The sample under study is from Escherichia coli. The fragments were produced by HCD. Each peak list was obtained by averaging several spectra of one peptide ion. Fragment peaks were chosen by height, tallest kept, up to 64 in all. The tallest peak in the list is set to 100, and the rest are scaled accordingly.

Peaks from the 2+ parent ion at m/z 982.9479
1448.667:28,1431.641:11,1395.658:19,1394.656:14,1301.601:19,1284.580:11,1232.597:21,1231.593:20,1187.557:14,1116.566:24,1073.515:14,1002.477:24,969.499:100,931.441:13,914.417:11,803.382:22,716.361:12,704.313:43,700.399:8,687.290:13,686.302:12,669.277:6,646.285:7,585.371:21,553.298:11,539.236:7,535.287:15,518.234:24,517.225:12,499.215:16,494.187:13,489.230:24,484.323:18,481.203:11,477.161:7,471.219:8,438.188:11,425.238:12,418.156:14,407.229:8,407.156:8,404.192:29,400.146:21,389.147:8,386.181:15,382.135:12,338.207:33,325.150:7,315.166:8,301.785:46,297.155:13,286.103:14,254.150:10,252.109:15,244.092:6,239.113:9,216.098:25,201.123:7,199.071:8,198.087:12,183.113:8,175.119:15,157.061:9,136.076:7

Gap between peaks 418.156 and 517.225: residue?
The gap amounts to 99.069; the matching residue is valine (V) at residue mass 99.068.

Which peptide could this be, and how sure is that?
SSEGGVFNNAAQVWNHTF
Estimated confidence: 0.99

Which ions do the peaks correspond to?
y5 704.313
y3 404.192
y12 1448.667
y8 1002.477
a6 489.230
y4 518.234
y6 803.382
b5-H2O 400.146
y11 1301.601
b6-H2O 499.215
y3-H2O 386.181
b5 418.156
y9 1073.515
y10 1187.557
b3-H2O 286.103
y7 931.441
y5-NH3 687.290
y5-H2O 686.302
b6 517.225
y12-NH3 1431.641
y7-NH3 914.417
internal WNH 438.188
y11-NH3 1284.580
b2-H2O 157.061
internal WNHT 539.236
b7-H2O 646.285
internal EGG 244.092

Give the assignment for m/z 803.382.
Ion y6 is the peak at m/z 803.382: the last 6 residues (VWNHTF), charge 1+.